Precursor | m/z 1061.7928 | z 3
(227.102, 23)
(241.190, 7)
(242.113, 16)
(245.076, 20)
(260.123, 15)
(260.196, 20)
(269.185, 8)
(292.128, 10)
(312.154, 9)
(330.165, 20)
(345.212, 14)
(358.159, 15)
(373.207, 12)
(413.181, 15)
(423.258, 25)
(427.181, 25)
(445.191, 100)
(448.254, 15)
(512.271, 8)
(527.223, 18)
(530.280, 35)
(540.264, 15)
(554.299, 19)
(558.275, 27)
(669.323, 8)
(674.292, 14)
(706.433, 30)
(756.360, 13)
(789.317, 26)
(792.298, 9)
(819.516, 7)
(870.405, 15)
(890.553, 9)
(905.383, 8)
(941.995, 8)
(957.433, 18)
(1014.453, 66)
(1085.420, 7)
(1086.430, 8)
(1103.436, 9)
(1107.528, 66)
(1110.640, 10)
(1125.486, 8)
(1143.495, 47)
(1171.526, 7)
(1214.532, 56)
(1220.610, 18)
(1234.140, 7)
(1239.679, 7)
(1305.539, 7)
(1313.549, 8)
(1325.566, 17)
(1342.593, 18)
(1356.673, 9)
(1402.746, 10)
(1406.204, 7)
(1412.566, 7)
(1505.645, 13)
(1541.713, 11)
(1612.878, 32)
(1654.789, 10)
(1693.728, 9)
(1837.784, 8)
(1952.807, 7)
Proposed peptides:
1) SLEDIPEWNFDGSSTYQAEGSNSDMYLK - firm, 99%
Mass error: -3.0 ppm
Explained intensity: 65%
Bond coverage: 18 of 27
Source protein: Glutamine synthetase (LOC115592361, A0A671YVC0)
Taxon: Sparus aurata
Explained peaks: {"260.20": "y2", "423.26": "y3", "554.30": "y4", "669.32": "y5", "756.36": "y6", "870.41": "y7", "957.43": "y8", "1014.45": "y9", "1143.50": "y10", "1214.53": "y11", "1342.59": "y12", "1505.65": "y13", "1693.73": "y15", "1837.78": "y17", "1952.81": "y18", "1313.55": "y23++", "330.17": "b3", "445.19": "b4", "558.28": "b5", "1125.49": "y10-H2O", "1325.57": "y12-NH3", "312.15": "b3-H2O", "427.18": "b4-H2O", "540.26": "b5-H2O", "530.28": "a5", "227.10": "int(PE)", "245.08": "int(ED)", "292.13": "int(YQ)", "358.16": "int(LED)", "413.18": "int(PEW)", "527.22": "int(PEWN)", "674.29": "int(PEWNF)", "789.32": "int(PEWNFD)"}

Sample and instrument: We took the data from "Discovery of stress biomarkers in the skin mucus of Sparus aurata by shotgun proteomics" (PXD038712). organism=Sparus aurata. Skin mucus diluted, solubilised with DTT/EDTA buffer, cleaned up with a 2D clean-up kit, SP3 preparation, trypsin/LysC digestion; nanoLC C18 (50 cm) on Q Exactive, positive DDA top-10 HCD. Recorded for this sample: material: skin mucus; treatment: hypoxia. The proteins were cleaved with trypsin. Instrument = Q Exactive.